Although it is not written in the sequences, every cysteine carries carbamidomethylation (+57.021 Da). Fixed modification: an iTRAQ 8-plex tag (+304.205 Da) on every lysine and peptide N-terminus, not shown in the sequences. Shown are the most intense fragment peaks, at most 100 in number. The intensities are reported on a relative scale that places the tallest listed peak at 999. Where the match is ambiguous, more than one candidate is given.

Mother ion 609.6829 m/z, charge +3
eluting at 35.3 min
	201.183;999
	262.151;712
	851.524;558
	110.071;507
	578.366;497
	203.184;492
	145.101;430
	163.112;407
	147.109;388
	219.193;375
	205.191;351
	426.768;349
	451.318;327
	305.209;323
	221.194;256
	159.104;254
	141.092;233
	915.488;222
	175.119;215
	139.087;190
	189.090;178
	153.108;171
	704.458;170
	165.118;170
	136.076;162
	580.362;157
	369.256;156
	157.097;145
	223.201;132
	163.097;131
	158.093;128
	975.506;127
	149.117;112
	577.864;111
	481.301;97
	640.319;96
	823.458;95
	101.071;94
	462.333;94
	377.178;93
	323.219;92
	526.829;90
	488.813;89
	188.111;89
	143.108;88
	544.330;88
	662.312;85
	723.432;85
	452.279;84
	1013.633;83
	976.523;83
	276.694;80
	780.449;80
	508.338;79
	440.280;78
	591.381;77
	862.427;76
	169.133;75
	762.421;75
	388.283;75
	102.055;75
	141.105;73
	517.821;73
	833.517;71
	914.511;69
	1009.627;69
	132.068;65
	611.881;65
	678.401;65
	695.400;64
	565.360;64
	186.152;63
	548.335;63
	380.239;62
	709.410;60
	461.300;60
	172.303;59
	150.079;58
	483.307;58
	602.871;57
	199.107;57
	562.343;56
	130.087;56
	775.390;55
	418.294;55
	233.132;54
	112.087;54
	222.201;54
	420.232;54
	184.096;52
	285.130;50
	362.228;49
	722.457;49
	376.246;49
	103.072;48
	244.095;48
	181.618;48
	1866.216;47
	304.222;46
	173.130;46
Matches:
1. KDLSLGLDDSR	99%
Calculated mass: 1826.0359 Da | Share of listed intensity explained: 20% | Cleavages seen: 9 of 10 | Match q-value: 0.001
Fragment matches: 175.119 is y1; 262.151 is y2; 377.178 is y3; 189.090 is y3²⁺; 662.312 is y6; 775.390 is y7; 862.427 is y8; 975.506 is y9; 369.256 is b1²⁺; 426.768 is b2²⁺; 483.307 is b3²⁺; 526.829 is b4²⁺; 611.881 is b6²⁺; 158.093 is y1-NH3; 517.821 is b4-H2O²⁺; 602.871 is b6-H2O²⁺; 112.087 is imm R-NH3; 305.209 is tag ion

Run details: The sample derives from Capra hircus. Conditions of this sample: strain: Anhui white goat; material: ovary; itraq mix: prepubertal and pubertal ovaries. enzyme=trypsin. Instrument used: Q Exactive HF.